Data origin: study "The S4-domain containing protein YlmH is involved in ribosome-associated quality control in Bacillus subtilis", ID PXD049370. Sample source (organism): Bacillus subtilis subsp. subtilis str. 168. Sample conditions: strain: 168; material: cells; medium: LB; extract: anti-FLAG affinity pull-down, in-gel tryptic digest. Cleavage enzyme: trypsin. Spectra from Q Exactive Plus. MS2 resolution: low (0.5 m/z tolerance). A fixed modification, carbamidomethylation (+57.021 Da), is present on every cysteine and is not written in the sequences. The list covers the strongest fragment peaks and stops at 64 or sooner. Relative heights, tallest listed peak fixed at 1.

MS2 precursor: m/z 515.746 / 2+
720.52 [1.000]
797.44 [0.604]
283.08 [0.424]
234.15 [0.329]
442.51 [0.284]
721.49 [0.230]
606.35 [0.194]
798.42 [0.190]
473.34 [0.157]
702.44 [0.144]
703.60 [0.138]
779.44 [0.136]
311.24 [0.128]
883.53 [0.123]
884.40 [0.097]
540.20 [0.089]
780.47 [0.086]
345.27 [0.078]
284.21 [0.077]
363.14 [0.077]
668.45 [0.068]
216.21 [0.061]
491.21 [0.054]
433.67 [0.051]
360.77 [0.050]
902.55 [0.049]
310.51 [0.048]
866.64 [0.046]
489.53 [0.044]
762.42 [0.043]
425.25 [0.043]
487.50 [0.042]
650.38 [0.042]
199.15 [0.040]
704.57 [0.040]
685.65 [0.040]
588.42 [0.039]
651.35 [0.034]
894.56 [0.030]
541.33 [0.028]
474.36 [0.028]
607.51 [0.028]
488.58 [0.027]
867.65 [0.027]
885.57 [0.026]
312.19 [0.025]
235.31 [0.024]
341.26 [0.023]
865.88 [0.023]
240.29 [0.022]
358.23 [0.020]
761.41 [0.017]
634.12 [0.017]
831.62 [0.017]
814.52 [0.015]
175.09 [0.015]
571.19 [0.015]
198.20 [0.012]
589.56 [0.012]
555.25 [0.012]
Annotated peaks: 234.15 is y2 +SK | 363.14 is y3 +E | 491.21 is y4 +K | 606.35 is y5 +D | 720.52 is y6 +N | 360.77 is y6^2 | 883.53 is y7 +Y | 442.51 is y7^2 | 311.24 is b2 +FY | 425.25 is b3 +N | 540.20 is b4 +D | 668.45 is b5 +K | 797.44 is b6 +E | 216.21 is y2-18 | 345.27 is y3-18 | 473.34 is y4-18 | 588.42 is y5-18 | 702.44 is y6-18 | 650.38 is b5-18 | 779.44 is b6-18 | 283.08 is a2 | 541.33 is b4 M+1 | 589.56 is y5-18 M+1 | 607.51 is y5 M+1 | 721.49 is y6 M+1 | 780.47 is b6-18 M+1 | 798.42 is b6 M+1
Putative peptide: FYNDKESK
Confidence in the match: almost certain
Could also be: none
PTMs: none; Molecular formula: C46H67N11O16; Cleavages seen: 6 of 7; Protein: Ribosome hibernation promotion factor (yvyD, P28368); Residues: 45-52; Residues whose order the peaks leave open: S7-K8